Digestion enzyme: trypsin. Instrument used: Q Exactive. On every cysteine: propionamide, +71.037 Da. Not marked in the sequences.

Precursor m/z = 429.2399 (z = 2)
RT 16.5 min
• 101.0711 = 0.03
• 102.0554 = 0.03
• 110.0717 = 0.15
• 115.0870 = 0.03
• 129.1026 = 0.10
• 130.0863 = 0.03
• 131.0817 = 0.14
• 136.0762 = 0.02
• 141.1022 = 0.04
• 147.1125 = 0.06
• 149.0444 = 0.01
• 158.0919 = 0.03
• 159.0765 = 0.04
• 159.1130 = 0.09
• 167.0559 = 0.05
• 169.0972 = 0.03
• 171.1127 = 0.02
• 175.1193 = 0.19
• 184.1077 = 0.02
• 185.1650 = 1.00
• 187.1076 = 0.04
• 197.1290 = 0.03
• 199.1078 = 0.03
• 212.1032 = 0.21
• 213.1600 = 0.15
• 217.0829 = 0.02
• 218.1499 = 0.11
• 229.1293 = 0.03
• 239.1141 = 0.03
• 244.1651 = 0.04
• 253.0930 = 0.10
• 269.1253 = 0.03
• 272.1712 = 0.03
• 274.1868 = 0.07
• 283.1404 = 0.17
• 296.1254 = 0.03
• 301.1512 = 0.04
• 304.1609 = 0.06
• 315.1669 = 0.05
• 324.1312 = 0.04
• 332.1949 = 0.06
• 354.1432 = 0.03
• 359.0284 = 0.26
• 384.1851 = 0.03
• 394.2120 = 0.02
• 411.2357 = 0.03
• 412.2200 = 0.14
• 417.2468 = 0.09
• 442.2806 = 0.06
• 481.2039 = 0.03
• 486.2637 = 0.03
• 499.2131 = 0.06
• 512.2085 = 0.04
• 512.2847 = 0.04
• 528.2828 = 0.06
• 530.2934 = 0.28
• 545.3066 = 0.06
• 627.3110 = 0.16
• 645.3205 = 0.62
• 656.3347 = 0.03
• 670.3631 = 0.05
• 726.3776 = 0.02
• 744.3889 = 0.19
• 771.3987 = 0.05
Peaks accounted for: 147.1125 is y1+ | 218.1499 is y2+ | 332.1949 is y3+ | 530.2934 is y5+ | 645.3205 is y6+ | 744.3889 is y7+ | 213.1600 is b2+ | 129.1026 is y1-H2O+ | 130.0863 is y1-NH3+ | 315.1669 is y3-NH3+ | 411.2357 is y4-H2O+ | 412.2200 is y4-NH3+ | 512.2847 is y5-H2O+ | 627.3110 is y6-H2O+ | 726.3776 is y7-H2O+ | 185.1650 is a2+ | 171.1127 is internal TP-CO | 184.1077 is internal PN-CO | 199.1078 is internal TP | 212.1032 is internal PN | 217.0829 is internal DT | 283.1404 is internal PNA | 384.1851 is internal TPNA
Match: IVDTPNAK 50%; alternatively LVDTPNAK 50%
Leucine and isoleucine cannot be told apart here.
Precursor neutral mass: 856.465 Da